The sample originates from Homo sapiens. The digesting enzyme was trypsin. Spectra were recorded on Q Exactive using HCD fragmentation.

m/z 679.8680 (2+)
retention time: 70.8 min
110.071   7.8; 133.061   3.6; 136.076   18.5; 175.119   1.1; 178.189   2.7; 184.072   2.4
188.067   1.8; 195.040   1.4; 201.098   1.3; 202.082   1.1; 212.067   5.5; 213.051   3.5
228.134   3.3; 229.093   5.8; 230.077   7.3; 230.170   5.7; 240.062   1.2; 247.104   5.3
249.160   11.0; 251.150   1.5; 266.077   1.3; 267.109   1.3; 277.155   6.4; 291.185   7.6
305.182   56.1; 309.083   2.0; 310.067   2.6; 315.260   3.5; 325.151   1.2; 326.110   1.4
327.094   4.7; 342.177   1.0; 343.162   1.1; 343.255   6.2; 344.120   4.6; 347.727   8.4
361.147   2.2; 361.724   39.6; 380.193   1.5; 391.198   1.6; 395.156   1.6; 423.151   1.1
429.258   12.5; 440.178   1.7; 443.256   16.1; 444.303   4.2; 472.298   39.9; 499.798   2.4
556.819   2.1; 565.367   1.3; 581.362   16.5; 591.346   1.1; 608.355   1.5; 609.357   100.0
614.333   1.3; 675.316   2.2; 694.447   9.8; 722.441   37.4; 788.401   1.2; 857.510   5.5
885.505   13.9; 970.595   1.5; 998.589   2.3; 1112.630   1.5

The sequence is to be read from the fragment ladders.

The precursor m/z of 679.8680 at charge 2+ translates to a neutral mass of 1357.721 Da.

Stepping through the y ions from the C-terminus, beginning from water plus a proton (19.018):
y1 133.061: +114.043 = N
y2 247.104: +114.043 = N
y3 361.147: +114.043 = N
How far from the last y ion to MH+? 997.58 = a stretch that the mass alone does not identify

The b series is read from the N-terminus and starts from a proton (1.007):
b1 343.255: +342.248 = L/I with the terminal +229.16
b2 472.298: +129.043 = E
b3 609.357: +137.059 = H
b4 722.441: +113.084 = L/I
b5 885.505: +163.064 = Y
b6 998.589: +113.084 = L/I
b7 1112.630: +114.041 = N
Remaining mass between the last b ion and MH+ - H2O: 228.09 = perhaps M + P, or N + N (order unknown)

The sequence assigned to this spectrum is (+229.16)-LEHLYLNNN, and its computed mass is 1357.719 Da. The ladders do not distinguish L from I.

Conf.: 99%
Ion assignments:
y(1) 133.061
y(2) 247.104
y(3) 361.147
b(1) 343.255
b(2) 472.298
b(3) 609.357
b(4) 722.441
b(4)(2+) 361.724
b(5) 885.505
b(5)(2+) 443.256
b(6) 998.589
b(6)(2+) 499.798
b(7) 1112.630
b(7)(2+) 556.819
y(2)-H2O 229.093
y(2)-NH3 230.077
y(3)-NH3 344.120
b(3)-H2O 591.346
a(1) 315.260
a(2) 444.303
a(3) 581.362
a(4) 694.447
a(5) 857.510
a(6) 970.595
internal-LN 228.134
internal-LY-CO 249.160
internal-HL 251.150
internal-EH 267.109
internal-LY 277.155
internal-LNN 342.177
internal-EHL 380.193
internal-YLN 391.198
Imm-H 110.071
Imm-Y 136.076
tag ion 230.170